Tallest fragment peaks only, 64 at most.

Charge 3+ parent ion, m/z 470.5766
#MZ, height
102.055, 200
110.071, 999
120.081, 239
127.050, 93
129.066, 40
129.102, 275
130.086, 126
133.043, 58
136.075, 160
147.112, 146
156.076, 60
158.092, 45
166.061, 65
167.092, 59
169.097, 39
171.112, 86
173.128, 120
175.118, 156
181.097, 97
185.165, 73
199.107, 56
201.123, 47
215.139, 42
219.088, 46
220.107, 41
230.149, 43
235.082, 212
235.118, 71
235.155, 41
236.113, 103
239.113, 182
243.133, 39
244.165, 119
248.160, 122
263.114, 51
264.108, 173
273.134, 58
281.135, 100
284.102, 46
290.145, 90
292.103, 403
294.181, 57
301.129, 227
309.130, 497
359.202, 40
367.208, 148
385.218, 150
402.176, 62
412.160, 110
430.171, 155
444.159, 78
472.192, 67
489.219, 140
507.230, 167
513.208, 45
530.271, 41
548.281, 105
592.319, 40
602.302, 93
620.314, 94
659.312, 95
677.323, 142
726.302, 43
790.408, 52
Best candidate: [Carbamidomethyl]-NHPTLIEYHTK
Probability correct: 50%
Alternative assignments: NH[Carbamidomethyl]PTLIEYHTK, 25%; something unlisted, 25%
Same sequence; the site is what is uncertain.
Neutral mass: 1408.708 Da
Explained peaks under the best match:
mz,ion
147.112,y1
248.160,y2
385.218,y3
548.281,y4
677.323,y5
790.408,y6
309.130,b2
507.230,b4
620.314,b5
129.102,y1-18
130.086,y1-17
230.149,y2-18
367.208,y3-18
530.271,y4-18
659.312,y5-18
292.103,b2-17
489.219,b4-18
602.302,b5-18
281.135,a2
592.319,a5
171.112,internal-PT-28
181.097,internal-PT-18
199.107,internal-PT
215.139,internal-TL
235.118,internal-HP
239.113,internal-HT
243.133,internal-IE
273.134,internal-YH-28
301.129,internal-YH
402.176,internal-YHT
412.160,internal-EYH-18
430.171,internal-EYH
102.055,E immonium
110.071,H immonium
136.075,Y immonium

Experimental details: In terms of species, the sample is from Rattus norvegicus. Digestion: trypsin.